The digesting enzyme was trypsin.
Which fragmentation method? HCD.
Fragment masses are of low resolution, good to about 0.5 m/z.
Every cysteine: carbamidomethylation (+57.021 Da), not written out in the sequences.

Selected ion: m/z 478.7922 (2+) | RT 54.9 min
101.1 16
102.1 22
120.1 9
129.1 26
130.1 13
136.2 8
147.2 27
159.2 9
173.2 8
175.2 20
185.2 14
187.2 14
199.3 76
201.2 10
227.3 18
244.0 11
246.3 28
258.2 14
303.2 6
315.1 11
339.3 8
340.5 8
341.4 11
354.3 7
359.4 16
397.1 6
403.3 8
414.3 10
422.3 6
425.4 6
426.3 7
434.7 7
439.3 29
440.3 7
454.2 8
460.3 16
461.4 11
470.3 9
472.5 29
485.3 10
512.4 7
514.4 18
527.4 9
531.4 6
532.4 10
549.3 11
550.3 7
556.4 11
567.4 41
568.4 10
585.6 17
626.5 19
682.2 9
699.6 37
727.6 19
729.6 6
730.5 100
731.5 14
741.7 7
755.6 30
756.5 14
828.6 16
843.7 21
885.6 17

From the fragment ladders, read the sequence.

Taking the precursor at m/z 478.7922 with its charge of 2+, we get a neutral mass of 955.570 Da.

y series from the C-terminal end, starting value H2O + H+ (19.018):
y1 147.2: +128.2 = K/Q
y2 246.3: +99.1 = V
y3 359.4: +113.1 = L/I
y4 472.5: +113.1 = L/I
y5 585.6: +113.1 = L/I
y6 699.6: +114.0 = N
y7 828.6: +129.0 = E
y8 885.6: +57.0 = G
Difference between MH+ and the last y ion: 71.0 = A

b series | from N-terminus | start H+ (1.007):
b(n) 129.1: +128.1 = a gap, perhaps K/Q, or A + G
b(n) 258.2: +129.1 = E
b(n) 485.3: +227.1 = a gap, perhaps A + R, or K/Q + V, or L/I + N

The peptide in the match is AGENLILVK, at 955.570 Da by calculation. The ladders do not distinguish L from I or K from Q.

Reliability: very high
Fragment annotation: b2 (129.1), y1 (147.2), y2 (246.3), b3 (258.2), y3-18 (341.4), b4-18 (354.3), y3 (359.4), y4 (472.5), b5 (485.3), y5 (585.6), y6 (699.6), y7 (828.6), y8 (885.6)